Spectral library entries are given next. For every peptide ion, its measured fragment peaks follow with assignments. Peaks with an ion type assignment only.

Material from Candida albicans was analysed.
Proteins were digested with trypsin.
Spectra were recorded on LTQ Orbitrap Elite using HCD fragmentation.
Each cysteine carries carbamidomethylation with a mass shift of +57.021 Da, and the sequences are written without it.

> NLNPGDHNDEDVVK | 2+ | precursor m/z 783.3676
110.072=17 = imm H
129.103=68 = y1-18
130.087=41 = y1-17
147.114=86 = y1
200.141=93 = a2
211.109=20 = b2-17
228.136=100 = b2
245.078=26 = int(DE)
246.183=44 = y2
325.152=15 = b3-17
342.180=27 = b3
345.250=10 = y3
478.231=10 = y8^2
589.322=12 = y5
604.271=10 = y11-17^2
612.782=86 = y11^2
661.288=15 = y12-17^2
669.804=20 = y12^2
704.349=9 = y6
774.854=10 = precursor-17^2
955.461=22 = y8
1127.499=10 = y10
1224.557=74 = y11
1320.551=11 = b12
ID confidence: secure

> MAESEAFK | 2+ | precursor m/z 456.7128
102.056=12 = imm E
104.054=100 = imm M
120.082=31 = imm F
129.103=44 = y1-18
130.087=22 = y1-17
147.114=39 = y1
173.093=6 = int(AE-28)
175.091=65 = a2
199.073=6 = int(ES-18)
201.088=18 = int(AE)
203.086=20 = b2
217.083=13 = int(ES)
270.110=5 = int(AES-18)
276.172=4 = y2-18
288.120=22 = int(AES)
294.183=34 = y2
328.116=9 = int(ESE-18)
346.124=7 = int(ESE)
365.221=21 = y3
417.165=10 = int(AESE)
494.264=6 = y4
581.295=21 = y5
692.328=8 = y6-18
781.377=44 = y7
ID confidence: secure